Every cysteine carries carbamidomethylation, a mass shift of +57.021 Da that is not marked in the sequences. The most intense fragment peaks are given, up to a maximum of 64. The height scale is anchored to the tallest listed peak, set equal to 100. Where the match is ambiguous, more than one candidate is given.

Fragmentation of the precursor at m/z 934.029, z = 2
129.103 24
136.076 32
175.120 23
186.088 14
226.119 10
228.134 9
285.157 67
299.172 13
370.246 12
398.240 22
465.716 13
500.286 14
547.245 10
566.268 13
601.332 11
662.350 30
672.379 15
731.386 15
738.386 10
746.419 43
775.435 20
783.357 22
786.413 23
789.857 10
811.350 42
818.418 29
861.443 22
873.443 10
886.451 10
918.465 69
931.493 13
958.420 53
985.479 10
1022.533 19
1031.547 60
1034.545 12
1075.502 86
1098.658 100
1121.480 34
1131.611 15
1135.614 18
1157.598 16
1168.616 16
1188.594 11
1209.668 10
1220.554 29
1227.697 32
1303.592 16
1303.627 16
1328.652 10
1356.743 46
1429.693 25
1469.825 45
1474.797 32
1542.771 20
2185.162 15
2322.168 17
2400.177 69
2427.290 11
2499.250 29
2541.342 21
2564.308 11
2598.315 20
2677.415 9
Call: VGQILEEPLLINSNLSK
Estimated confidence: 90%
Modifications: none | Monoisotopic mass: 1866.0462 Da | Bonds covered: 7 of 16 | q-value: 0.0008 | Order taken from the database: V1-Q3, P8-L10, N12-K17
Annotated peaks:
129.103 24 a2
136.076 32 n/a
175.120 23 n/a
186.088 14 n/a
226.119 10 n/a
228.134 9 n/a
285.157 67 b3
299.172 13 int(GQI)
370.246 12 a4
398.240 22 b4
465.716 13 n/a
500.286 14 n/a
547.245 10 n/a
566.268 13 n/a
601.332 11 n/a
662.350 30 y6
672.379 15 n/a
731.386 15 n/a
738.386 10 n/a
746.419 43 n/a
775.435 20 y7
783.357 22 n/a
786.413 23 n/a
789.857 10 n/a
811.350 42 n/a
818.418 29 n/a
861.443 22 n/a
873.443 10 n/a
886.451 10 n/a
918.465 69 n/a
931.493 13 n/a
958.420 53 n/a
985.479 10 n/a
1022.533 19 n/a
1031.547 60 n/a
1034.545 12 n/a
1075.502 86 n/a
1098.658 100 y10
1121.480 34 n/a
1131.611 15 n/a
1135.614 18 n/a
1157.598 16 n/a
1168.616 16 n/a
1188.594 11 n/a
1209.668 10 n/a
1220.554 29 n/a
1227.697 32 y11
1303.592 16 n/a
1303.627 16 n/a
1328.652 10 n/a
1356.743 46 y12
1429.693 25 n/a
1469.825 45 y13
1474.797 32 n/a
1542.771 20 n/a
2185.162 15 n/a
2322.168 17 n/a
2400.177 69 n/a
2427.290 11 n/a
2499.250 29 n/a
2541.342 21 n/a
2564.308 11 n/a
2598.315 20 n/a
2677.415 9 n/a

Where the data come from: Source organism: Enterobacter cloacae. Sample details: strain: ATCC 23355; material: cell lysate; extract: streptavidin enrichment of click-labelled proteins. Protein digestion was performed with trypsin. The spectra were recorded on Q Exactive Plus. Peaks come from MaxQuant's processed lists, in which most multiply charged fragments are given as 1+.